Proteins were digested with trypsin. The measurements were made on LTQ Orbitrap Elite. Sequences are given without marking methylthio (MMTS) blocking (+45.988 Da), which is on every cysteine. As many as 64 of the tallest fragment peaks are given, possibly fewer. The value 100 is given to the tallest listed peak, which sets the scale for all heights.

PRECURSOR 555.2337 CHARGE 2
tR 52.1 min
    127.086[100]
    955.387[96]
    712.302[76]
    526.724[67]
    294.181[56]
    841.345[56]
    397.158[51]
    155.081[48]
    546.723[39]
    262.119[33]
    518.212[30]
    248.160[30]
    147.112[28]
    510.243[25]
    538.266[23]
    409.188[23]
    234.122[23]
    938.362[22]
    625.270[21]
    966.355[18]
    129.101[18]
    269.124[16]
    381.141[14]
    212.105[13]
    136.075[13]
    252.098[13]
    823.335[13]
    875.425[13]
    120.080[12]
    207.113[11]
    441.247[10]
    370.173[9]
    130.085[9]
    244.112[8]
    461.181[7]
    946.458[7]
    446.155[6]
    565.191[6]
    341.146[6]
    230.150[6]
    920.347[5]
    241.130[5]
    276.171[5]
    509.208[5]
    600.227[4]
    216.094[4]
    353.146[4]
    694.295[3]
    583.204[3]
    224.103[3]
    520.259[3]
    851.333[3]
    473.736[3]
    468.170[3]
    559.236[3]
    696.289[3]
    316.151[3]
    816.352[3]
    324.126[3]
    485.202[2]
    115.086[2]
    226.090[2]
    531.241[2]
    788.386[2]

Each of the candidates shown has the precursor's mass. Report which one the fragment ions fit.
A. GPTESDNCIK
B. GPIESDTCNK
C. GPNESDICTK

Answer: C, GPNESDICTK. b and y ions that find a matching peak: 5 for A, 4 for B and 13 for C.

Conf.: high, 99%
Ions assigned: 127.086 a2, 129.101 y1-H2O, 130.085 y1-NH3, 147.112 y1, 155.081 b2, 212.105 internal-PN, 230.150 y2-H2O, 241.130 a3, 248.160 y2, 252.098 b3-NH3, 269.124 b3, 316.151 internal-SDI, 341.146 internal-PNE, 381.141 b4-NH3, 397.158 y3, 446.155 internal-NESD, 468.170 b5-NH3, 485.202 b5, 510.243 y4, 518.212 y9-NH3^2, 526.724 y9^2, 546.723 precursor-NH3^2, 583.204 b6-NH3, 600.227 b6, 625.270 y5, 694.295 y6-H2O, 696.289 b7-NH3, 712.302 y6, 823.335 y7-H2O, 841.345 y7, 938.362 y8-NH3, 955.387 y8